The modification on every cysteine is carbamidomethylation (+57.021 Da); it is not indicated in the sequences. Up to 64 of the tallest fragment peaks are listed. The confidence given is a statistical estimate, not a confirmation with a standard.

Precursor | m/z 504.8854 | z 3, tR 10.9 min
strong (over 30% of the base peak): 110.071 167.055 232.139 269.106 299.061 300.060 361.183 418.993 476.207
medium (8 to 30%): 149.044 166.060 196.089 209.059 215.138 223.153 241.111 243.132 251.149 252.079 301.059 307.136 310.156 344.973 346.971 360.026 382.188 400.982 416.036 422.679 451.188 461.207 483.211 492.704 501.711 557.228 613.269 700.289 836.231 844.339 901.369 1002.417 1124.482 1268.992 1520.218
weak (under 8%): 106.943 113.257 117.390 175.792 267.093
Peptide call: MHLETGGSSHDEGR
Certainty: confident
PTMs: none | Formula: C59H93N21O24S | Share of listed intensity explained: 58% | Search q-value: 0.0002 | Observed mass: 1511.634 Da | Residues the ladder does not order: G7-S8, G13-R14
Marked peaks: 110.071 imm(H); 215.138 int. LE-CO; 223.153 int. HL-CO; 232.139 y2; 241.111 a2; 243.132 int. LE; 251.149 int. HL; 269.106 b2; 307.136 y5 2+; 361.183 y3; 382.188 b3; 422.679 y8 2+; 451.188 y9 2+; 461.207 y13 3+; 476.207 y4; 492.704 y10-H2O 2+; 501.711 y10 2+; 557.228 y11-H2O 2+; 613.269 y5; 700.289 y6; 844.339 y8; 901.369 y9; 1002.417 y10

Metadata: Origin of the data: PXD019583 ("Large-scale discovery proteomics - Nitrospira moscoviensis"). The sample material stems from Nitrospira moscoviensis. The sample: run type: fraction series; strain: M-1; genome: NZ_CP011801.1; material: cells; medium: NOB mineral salts medium with nitrite; setting: membrane bioreactor, steady state; extract: soluble protein fraction, high pH reversed-phase fractionated; fraction: high pH fraction 7. Proteolysis: trypsin. Tandem mass spectra were obtained on Q Exactive.